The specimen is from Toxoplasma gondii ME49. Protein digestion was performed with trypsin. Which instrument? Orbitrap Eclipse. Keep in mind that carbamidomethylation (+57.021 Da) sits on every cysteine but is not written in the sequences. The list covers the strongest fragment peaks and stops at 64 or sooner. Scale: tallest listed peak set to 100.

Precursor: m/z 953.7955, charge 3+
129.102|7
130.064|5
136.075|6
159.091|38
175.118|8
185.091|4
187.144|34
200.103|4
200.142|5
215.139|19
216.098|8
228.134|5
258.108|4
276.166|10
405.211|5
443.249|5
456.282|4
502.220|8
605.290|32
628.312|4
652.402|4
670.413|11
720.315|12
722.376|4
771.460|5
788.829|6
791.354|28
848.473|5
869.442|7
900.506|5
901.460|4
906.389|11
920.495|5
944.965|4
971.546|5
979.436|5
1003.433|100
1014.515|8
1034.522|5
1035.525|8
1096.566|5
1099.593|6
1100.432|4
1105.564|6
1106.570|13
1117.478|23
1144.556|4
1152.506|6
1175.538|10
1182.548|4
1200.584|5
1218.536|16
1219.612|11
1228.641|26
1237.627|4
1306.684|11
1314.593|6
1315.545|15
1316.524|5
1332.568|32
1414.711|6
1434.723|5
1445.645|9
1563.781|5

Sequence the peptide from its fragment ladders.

Converting the precursor at m/z 953.7955 (3+) to neutral mass gives 2858.365 Da.

y series, C-terminal residue first, counted from water plus a proton (19.018):
y1 175.118: +156.100 = R
y2 276.166: +101.048 = T
y3 405.211: +129.045 = E
y5 605.290: +200.079 = possibly A + E
y6 720.315: +115.025 = D
y7 791.354: +71.039 = A
y8 906.389: +115.035 = D
y9 1003.433: +97.044 = P
y10 1117.478: +114.045 = N
y12 1332.568: +215.090 = possibly N + T, or Q + S
y13 1445.645: +113.077 = L/I
Step from the final y ion to the whole peptide (MH+): 1413.73 = residues left unassigned

b ladder from the N-terminus, baseline proton = 1.007:
b2 215.139: +214.132 = possibly L/I + T
b4 443.249: +228.110 = possibly D + L/I, or E + V, or M + P
b6 670.413: +227.164 = possibly K + V
b7 771.460: +101.047 = T
b8 900.506: +129.046 = E
b9 971.546: +71.040 = A
b10 1099.593: +128.047 = Q
b11 1228.641: +129.048 = E
b12 1414.711: +186.070 = W

Combined: [214.132 Da][228.110 Da][227.164 Da]TEAQEWL[215.090 Da]NPDAD[200.079 Da]ETR. These steps give only the mass of each gap. Mass does not tell L from I, so L stands for either.

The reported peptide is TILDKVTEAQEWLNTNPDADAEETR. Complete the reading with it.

The gap of 214.132 is TI, calculated 214.132.
The gap of 228.110 is LD, calculated 228.111.
The gap of 227.164 is KV, calculated 227.163.
The gap of 215.090 is NT, calculated 215.091.
The gap of 200.079 is AE, calculated 200.080.
The whole peptide comes to 2858.357 Da, against 2858.365 measured.

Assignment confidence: very high, 99%
Identified fragments: 1003.43 [y9]; 159.09 [immonium W]; 187.14 [a2]; 1332.57 [y12]; 605.29 [y5]; 791.35 [y7]; 1228.64 [b11]; 1117.48 [y10]; 215.14 [b2]; 1315.55 [y12-NH3]; 720.32 [y6]; 670.41 [b6]; 906.39 [y8]; 276.17 [y2]; 1445.65 [y13]; 216.10 [internal-NT]; 175.12 [y1]; 502.22 [y9^2+]; 1099.59 [b10]; 1414.71 [b12]; 405.21 [y3]; 971.55 [b9]; 900.51 [b8]; 771.46 [b7]; 228.13 [internal-LN]; 443.25 [b4]; 652.40 [b6-H2O]; 200.10 [internal-AQ]; 258.11 [internal-QE]; 456.28 [internal-LDKV]